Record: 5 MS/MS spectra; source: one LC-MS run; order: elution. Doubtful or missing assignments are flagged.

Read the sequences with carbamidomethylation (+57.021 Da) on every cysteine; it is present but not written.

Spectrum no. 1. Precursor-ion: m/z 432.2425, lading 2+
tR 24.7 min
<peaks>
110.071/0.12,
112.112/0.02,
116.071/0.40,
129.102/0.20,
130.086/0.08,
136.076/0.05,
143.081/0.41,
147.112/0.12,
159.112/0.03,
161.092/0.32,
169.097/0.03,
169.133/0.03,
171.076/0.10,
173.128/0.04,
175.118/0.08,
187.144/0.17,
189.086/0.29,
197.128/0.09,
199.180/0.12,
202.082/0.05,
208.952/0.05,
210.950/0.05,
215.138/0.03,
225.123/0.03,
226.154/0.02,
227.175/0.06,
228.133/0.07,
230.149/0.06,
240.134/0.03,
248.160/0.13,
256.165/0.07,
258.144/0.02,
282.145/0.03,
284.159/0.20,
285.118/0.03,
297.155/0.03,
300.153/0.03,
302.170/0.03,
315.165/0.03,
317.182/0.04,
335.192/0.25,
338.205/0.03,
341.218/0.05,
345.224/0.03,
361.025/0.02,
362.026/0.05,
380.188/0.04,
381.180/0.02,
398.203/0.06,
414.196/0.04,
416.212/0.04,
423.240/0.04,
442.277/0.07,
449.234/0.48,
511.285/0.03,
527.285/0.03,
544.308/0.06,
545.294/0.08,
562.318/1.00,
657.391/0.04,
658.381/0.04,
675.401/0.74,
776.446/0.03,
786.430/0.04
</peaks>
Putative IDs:
1. STILNSTK - 80%
2. STIINSTK - 15%
Identified fragments (top candidate): 129.10 y1-H2O, 130.09 y1-NH3, 147.11 y1, 161.09 a2, 171.08 b2-H2O, 187.14 internal-TI-CO, 189.09 b2, 197.13 internal-TI-H2O, 199.18 internal-IL-CO, 202.08 internal-NS, 215.14 internal-TI, 225.12 y4^2, 227.18 internal-IL, 228.13 internal-LN, 230.15 y2-H2O, 248.16 y2, 284.16 b3-H2O, 297.16 internal-LNS-H2O, 302.17 b3, 315.17 internal-LNS, 317.18 y3-H2O, 335.19 y3, 338.21 y6^2, 341.22 internal-ILN, 416.21 internal-LNST, 423.24 prec-H2O^2, 449.23 y4, 511.29 b5-H2O, 544.31 y5-H2O, 545.29 y5-NH3, 562.32 y5, 657.39 y6-H2O, 658.38 y6-NH3, 675.40 y6, 776.45 y7

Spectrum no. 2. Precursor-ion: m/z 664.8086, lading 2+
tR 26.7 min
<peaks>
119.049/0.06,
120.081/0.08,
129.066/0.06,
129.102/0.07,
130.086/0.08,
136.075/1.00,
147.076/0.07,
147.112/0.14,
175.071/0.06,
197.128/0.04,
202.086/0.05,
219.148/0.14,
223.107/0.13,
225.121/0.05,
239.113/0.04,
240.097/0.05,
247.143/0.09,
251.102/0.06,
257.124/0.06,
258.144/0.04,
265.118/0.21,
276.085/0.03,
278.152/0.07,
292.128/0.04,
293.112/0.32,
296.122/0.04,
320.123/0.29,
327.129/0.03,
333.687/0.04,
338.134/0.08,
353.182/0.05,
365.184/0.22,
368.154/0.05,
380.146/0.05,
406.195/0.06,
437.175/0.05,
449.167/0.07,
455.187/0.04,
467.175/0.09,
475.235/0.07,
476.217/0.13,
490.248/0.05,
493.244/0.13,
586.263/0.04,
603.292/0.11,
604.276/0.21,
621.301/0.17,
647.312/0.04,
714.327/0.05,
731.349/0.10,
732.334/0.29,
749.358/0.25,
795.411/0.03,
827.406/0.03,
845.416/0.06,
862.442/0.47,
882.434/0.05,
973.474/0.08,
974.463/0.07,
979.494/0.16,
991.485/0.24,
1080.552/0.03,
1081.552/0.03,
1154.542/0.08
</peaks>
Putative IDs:
1. SSYELQQQSMK - 99%
Matched intensity: 78% | Species: Homo sapiens | Order not fixed by the main ion series: none
Identified fragments: 129.10 y1-H2O, 130.09 y1-NH3, 136.08 imm(Y), 147.08 a2, 147.11 y1, 175.07 b2, 223.11 internal-SY-CO, 251.10 internal-SY, 257.12 internal-QQ, 265.12 internal-YE-CO, 278.15 y2, 293.11 internal-YE, 320.12 b3-H2O, 338.13 b3, 365.18 y3, 380.15 internal-SYE, 406.20 internal-YEL, 449.17 b4-H2O, 467.18 b4, 475.24 y4-H2O, 476.22 y4-NH3, 493.24 y4, 603.29 y5-H2O, 604.28 y5-NH3, 621.30 y5, 731.35 y6-H2O, 732.33 y6-NH3, 749.36 y6, 845.42 y7-NH3, 862.44 y7, 973.47 y8-H2O, 974.46 y8-NH3, 991.49 y8, 1154.54 y9

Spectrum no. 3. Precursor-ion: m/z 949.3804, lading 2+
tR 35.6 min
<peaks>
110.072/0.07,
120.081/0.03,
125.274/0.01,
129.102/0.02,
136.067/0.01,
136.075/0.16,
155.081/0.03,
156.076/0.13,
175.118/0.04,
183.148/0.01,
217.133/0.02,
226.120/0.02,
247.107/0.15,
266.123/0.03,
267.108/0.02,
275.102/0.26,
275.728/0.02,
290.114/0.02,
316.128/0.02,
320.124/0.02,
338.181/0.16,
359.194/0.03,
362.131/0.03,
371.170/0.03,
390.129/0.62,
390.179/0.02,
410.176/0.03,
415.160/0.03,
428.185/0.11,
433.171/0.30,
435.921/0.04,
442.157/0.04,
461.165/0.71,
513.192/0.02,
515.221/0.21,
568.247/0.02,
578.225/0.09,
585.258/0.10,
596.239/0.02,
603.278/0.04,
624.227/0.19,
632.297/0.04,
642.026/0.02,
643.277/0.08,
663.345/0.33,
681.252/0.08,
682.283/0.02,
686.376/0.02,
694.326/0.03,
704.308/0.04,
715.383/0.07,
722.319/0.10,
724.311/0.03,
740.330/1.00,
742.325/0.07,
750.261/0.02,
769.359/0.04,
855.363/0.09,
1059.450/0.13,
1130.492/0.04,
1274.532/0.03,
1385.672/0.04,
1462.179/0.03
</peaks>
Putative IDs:
1. [Gln->pyro-Glu]-QYDAYGSAGFDPGASGSQH - 99%
Matched intensity: 75% | Species: Homo sapiens | Order not fixed by the main ion series: Q1-Y2, G9-F10, G13-A14, S17-Q18
Identified fragments: 110.07 imm(H), 120.08 imm(F), 136.08 imm(Y), 155.08 internal-PG, 156.08 y1, 226.12 internal-PGA, 247.11 a2, 266.12 y2-H2O, 267.11 y2-NH3, 275.10 b2, 320.12 internal-GFD, 362.13 a3, 371.17 y3, 390.13 b3, 410.18 y4-H2O, 428.19 y4, 433.17 a4, 461.17 b4, 515.22 y5, 568.25 y6-H2O, 624.23 b5, 643.28 y7, 681.25 b6, 722.32 y8-H2O, 740.33 y8, 750.26 b7-H2O, 855.36 y9, 1059.45 y11, 1130.49 y12, 1274.53 y14

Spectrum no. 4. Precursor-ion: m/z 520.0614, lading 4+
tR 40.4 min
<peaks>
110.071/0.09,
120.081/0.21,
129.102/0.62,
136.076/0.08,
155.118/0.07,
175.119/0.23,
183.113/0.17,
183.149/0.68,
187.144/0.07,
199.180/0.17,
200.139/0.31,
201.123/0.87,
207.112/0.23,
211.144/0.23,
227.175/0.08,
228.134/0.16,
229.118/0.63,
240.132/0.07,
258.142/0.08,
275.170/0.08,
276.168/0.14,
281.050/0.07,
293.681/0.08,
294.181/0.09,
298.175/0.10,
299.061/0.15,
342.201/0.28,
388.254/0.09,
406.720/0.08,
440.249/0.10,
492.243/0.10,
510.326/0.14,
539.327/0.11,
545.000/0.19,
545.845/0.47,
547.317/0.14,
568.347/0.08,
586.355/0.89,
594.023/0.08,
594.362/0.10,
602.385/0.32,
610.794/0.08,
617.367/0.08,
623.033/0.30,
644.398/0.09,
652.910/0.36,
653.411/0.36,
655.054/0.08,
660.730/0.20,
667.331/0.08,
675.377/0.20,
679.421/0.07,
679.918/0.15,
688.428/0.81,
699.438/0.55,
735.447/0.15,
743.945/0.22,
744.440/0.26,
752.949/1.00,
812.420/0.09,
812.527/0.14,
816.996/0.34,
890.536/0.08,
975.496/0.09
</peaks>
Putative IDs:
1. PLSFKEATLAKRFALKTR - 99%
Matched intensity: 60% | Species: Homo sapiens | Order not fixed by the main ion series: K11-R12, F13-K16
Identified fragments: 120.08 imm(F), 175.12 y1, 183.11 internal-LS-H2O, 183.15 a2, 200.14 internal-AK, 201.12 internal-LS, 211.14 b2, 240.13 internal-KE-H2O, 258.14 internal-KE, 276.17 y2, 298.18 b3, 492.24 internal-SFKE, 510.33 y8^2, 545.00 y14^3, 545.85 y9^2, 594.02 y15^3, 594.36 y15^3+i, 602.39 y10^2, 623.03 y16^3, 644.40 y11-NH3^2, 652.91 y11^2, 653.41 y11^2+i, 660.73 y17^3, 679.42 y12-H2O^2, 679.92 y12-NH3^2, 688.43 y12^2, 735.45 y6, 743.95 y13-H2O^2, 744.44 y13-NH3^2, 752.95 y13^2, 817.00 y14^2, 890.54 y15^2

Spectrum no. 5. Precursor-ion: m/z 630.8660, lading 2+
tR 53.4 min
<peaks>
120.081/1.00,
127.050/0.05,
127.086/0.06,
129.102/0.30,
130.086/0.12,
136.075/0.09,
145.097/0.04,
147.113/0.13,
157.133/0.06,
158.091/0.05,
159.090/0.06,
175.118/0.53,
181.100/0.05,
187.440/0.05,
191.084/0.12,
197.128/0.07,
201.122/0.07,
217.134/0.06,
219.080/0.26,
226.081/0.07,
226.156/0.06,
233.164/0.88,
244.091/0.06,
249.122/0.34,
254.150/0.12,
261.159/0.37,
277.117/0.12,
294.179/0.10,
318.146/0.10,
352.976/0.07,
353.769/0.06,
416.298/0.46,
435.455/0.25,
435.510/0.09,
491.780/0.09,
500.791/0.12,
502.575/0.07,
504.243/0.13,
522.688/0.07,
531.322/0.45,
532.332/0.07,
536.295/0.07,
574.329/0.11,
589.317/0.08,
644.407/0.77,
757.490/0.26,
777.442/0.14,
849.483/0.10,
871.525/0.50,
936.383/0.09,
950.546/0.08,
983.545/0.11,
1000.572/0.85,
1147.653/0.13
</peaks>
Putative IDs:
1. IFENLIDLKR - 99%
Matched intensity: 70% | Species: Homo sapiens | Order not fixed by the main ion series: L8-K9
Identified fragments: 120.08 imm(F), 158.09 y1-NH3, 175.12 y1, 226.08 internal-EN-H2O, 233.16 a2, 244.09 internal-EN, 249.12 internal-FE-CO, 261.16 b2, 277.12 internal-FE, 416.30 y3, 491.78 y8-H2O^2, 500.79 y8^2, 504.24 b4, 531.32 y4, 574.33 y9^2, 644.41 y5, 757.49 y6, 871.53 y7, 983.55 y8-NH3, 1000.57 y8, 1147.65 y9

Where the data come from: The sample was obtained from Homo sapiens. Acquired with HCD fragmentation.